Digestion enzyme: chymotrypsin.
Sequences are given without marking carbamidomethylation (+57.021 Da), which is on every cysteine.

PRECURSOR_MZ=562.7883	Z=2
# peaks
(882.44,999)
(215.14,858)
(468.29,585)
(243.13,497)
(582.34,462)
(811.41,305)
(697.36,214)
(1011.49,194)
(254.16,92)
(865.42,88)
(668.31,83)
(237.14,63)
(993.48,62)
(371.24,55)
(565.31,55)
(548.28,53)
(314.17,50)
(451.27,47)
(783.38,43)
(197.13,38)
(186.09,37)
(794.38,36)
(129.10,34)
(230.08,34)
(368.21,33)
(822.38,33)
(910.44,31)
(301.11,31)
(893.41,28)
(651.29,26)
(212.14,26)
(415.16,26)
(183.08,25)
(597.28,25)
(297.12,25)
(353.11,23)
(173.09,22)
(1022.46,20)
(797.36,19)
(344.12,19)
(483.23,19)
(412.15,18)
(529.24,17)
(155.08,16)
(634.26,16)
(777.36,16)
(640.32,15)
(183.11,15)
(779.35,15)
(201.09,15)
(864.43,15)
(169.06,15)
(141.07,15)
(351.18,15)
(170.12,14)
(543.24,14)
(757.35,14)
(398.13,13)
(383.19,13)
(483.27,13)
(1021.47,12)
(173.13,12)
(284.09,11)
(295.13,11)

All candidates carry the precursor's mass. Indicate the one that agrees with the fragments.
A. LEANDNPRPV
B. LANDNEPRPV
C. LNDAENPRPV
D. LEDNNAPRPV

Candidate A. b and y ions with a match: 12 for A, 5 for B, 7 for C and 7 for D.

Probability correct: 0.99
Fragment matches: 173.09 int EA-CO, 183.08 int EA-H2O, 186.09 int AN, 197.13 y2-H2O, 201.09 int EA, 215.14 y2, 230.08 int ND, 243.13 b2, 254.16 int PR, 301.11 int AND, 314.17 b3, 344.12 int NDN, 368.21 int NPR, 371.24 y3, 415.16 int ANDN, 451.27 y4-NH3, 468.29 y4, 483.23 int DNPR, 543.24 b5, 565.31 y5-NH3, 582.34 y5, 697.36 y6, 794.38 y7-NH3, 811.41 y7, 864.43 y8-H2O, 865.42 y8-NH3, 882.44 y8, 893.41 b8-NH3, 910.44 b8, 993.48 y9-H2O, 1011.49 y9